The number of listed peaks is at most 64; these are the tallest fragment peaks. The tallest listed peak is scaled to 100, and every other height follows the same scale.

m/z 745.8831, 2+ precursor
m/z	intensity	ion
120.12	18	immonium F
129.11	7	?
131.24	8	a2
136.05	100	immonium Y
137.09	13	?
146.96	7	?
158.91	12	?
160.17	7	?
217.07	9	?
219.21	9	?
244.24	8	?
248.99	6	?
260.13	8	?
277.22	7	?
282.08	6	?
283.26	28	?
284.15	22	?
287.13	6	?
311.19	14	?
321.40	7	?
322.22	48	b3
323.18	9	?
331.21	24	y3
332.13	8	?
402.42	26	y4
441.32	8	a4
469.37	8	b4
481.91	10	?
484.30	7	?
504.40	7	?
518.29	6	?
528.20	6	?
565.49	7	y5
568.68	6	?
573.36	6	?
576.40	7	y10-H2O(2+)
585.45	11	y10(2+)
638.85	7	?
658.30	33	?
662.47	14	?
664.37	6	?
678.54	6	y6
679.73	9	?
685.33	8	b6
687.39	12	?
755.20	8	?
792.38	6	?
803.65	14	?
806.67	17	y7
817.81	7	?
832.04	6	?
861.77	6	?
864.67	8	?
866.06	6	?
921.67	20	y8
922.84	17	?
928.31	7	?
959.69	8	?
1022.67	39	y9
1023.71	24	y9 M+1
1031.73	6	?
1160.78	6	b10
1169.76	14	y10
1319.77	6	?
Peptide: SAYFTDQLYAALK
Confidence in the match: very strong
Could also be: none in contention
Chemical formula: C70H103N15O21
Precursor error: +4.3 ppm
Matched intensity: 48%
Bond coverage: 8 of 12

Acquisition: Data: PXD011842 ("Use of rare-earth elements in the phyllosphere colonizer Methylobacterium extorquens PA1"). Organism of origin: Methylorubrum extorquens PA1. Experimental condition: strain: PA1; material: bacterial cells. Proteins were subjected to digestion with trypsin. Instrument = Orbitrap Fusion; fragmentation = HCD. Fragment masses are of low resolution, good to about 0.5 m/z.